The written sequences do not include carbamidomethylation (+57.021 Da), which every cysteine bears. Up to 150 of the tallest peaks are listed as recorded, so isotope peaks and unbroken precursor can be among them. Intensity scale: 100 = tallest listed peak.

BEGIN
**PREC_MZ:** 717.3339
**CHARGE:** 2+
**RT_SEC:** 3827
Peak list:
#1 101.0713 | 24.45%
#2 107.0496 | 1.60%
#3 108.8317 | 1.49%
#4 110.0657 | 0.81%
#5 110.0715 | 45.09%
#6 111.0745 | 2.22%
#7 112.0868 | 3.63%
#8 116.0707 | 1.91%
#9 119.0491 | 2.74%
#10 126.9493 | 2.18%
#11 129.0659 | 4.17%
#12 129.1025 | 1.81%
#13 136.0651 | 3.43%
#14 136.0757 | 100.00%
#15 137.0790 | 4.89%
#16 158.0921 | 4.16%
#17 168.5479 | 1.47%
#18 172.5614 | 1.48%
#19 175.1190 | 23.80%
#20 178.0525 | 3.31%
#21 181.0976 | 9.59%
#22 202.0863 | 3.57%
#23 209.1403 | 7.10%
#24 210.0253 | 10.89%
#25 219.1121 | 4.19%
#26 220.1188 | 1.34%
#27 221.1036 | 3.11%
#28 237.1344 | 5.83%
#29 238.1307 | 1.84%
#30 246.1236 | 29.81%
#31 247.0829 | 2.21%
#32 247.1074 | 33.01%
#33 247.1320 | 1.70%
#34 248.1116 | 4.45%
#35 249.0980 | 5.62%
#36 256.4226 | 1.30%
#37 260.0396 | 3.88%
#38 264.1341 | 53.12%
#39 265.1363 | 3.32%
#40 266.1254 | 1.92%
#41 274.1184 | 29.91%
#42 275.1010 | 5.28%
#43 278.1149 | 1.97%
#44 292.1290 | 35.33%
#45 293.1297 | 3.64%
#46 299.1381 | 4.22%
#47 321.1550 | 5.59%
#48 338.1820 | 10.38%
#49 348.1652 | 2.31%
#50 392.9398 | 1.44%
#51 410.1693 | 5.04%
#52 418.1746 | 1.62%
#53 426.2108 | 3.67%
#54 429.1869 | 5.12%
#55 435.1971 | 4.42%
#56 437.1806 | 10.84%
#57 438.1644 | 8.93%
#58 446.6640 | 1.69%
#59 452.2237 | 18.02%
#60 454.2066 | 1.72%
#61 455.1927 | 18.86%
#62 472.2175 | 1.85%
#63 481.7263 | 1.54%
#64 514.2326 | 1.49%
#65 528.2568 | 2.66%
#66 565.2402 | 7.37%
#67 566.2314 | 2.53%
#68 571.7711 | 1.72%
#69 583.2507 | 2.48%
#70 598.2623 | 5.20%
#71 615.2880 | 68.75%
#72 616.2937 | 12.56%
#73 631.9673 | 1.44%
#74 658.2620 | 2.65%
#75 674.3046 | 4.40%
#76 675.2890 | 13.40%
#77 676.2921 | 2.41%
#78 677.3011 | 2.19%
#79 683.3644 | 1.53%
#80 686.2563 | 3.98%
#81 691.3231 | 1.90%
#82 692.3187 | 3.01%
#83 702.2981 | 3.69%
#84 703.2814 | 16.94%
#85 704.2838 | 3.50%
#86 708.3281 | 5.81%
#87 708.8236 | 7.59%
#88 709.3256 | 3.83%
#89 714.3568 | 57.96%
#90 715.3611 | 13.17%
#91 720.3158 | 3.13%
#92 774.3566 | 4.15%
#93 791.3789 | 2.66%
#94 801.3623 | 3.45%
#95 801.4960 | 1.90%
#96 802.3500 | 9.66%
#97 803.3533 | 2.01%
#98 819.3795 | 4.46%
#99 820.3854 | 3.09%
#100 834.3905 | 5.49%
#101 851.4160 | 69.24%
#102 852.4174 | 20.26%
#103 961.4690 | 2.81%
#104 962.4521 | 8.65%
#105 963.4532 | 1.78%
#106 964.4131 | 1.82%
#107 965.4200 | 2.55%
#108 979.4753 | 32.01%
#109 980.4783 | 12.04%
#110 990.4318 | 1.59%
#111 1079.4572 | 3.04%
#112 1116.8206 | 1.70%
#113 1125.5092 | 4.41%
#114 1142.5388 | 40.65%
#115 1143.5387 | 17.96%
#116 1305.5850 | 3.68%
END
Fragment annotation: a1 101.0713; Imm-H 110.0715; Imm-H iso1 111.0745; Imm-R-NH3 112.0868; Imm-Y 136.0757; Imm-Y iso1 137.0790; y1-NH3 158.0921; y1 175.1190; internal HV-CO 209.1403; internal HV 237.1344; internal QH-CO 238.1307; a2 264.1341; a2 iso1 265.1363; internal QH 266.1254; b2-H2O 274.1184; b2-NH3 275.1010; internal YN 278.1149; b2 292.1290; b2 iso1 293.1297; y2-NH3 321.1550; y2 338.1820; y6++ 426.2108; internal YQH 429.1869; y3-NH3 435.1971; b3-H2O 437.1806; b3-NH3 438.1644; y3 452.2237; b3 455.1927; y7-NH3++ 481.7263; internal YQHV 528.2568; b4-H2O 565.2402; y8++ 571.7711; b4 583.2507; y4-NH3 598.2623; y4 615.2880; y4 iso1 616.2937; a5 692.3187; b5-H2O 702.2981; b5-NH3 703.2814; b5-NH3 iso1 704.2838; precursor-H2O++ 708.3281; precursor-NH3++ 708.8236; precursor-NH3++ iso1 709.3256; y5 714.3568; y5 iso1 715.3611; b5 720.3158; a6 791.3789; b6-H2O 801.3623; b6-NH3 802.3500; b6-NH3 iso1 803.3533; b6 819.3795; b6 iso1 820.3854; y6-NH3 834.3905; y6 851.4160; y6 iso1 852.4174; y7-NH3 962.4521; y7-NH3 iso1 963.4532; b7-NH3 965.4200; y7 979.4753; y7 iso1 980.4783; b8-NH3 1079.4572; y8-NH3 1125.5092; y8 1142.5388; y8 iso1 1143.5387
Best match: QYYQHVYNYR
Confidence: 99%
PTMs: none | Mass error: +0.6 ppm | Explained intensity: 81% | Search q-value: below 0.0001 | Order not fixed by the main ion series: Q1-Y2

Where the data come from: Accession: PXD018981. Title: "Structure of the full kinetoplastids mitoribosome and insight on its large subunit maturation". Organisms in this study: Leishmania tarentolae and Trypanosoma cruzi cruzi. The proteins had been digested by trypsin. The fragmentation method was HCD, and the measurements were made on Q Exactive.